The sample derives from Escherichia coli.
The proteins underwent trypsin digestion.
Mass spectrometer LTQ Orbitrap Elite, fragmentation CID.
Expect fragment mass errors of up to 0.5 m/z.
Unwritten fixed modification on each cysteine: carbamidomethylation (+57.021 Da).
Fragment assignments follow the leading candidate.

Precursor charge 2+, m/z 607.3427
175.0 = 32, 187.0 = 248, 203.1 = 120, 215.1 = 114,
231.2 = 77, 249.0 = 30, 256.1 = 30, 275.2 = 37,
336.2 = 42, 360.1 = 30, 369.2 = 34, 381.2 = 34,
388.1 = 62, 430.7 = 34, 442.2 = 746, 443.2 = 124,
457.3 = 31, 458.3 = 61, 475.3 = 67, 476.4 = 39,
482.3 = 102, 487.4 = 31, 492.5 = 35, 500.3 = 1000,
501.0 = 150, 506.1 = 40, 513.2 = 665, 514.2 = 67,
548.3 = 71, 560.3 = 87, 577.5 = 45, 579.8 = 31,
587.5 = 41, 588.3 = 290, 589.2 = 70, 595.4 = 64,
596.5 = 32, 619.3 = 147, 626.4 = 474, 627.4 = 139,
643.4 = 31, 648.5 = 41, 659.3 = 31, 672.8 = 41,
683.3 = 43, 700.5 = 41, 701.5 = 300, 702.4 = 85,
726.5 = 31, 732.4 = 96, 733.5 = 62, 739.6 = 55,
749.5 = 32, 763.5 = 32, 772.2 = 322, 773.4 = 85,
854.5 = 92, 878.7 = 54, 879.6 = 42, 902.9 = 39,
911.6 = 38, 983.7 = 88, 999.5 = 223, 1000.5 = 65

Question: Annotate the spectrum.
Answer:
175.0  y1
442.2  y4
513.2  y5
626.4  y6
739.6  y7
854.5  y8
983.7  y9
231.2  b2
360.1  b3
475.3  b4
588.3  b5
701.5  b6
772.2  b7
457.3  b4-18
683.3  b6-18
203.1  a2
560.3  a5
443.2  y4 M+1
514.2  y5 M+1
589.2  b5 M+1
627.4  y6 M+1
702.4  b6 M+1
773.4  b7 M+1

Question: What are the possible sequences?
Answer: MVEDILAPGLR
Certainty: strong, 90%

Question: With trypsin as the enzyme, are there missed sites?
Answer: None were missed.